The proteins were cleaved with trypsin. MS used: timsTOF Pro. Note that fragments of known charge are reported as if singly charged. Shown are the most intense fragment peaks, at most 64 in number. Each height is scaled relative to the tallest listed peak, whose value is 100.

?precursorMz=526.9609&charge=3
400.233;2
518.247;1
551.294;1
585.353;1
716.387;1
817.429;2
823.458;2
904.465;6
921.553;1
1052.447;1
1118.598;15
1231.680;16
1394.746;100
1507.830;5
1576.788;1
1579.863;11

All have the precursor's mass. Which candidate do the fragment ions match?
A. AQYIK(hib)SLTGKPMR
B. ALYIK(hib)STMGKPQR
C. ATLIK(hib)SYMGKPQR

B - ALYIK(hib)STMGKPQR.

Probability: 90%
Marked peaks: 400.233 is y3, 551.294 is y9-NH3++, 585.353 is y5, 716.387 is y6, 817.429 is y7, 904.465 is y8, 1118.598 is y9, 1231.680 is y10, 1394.746 is y11, 1507.830 is y12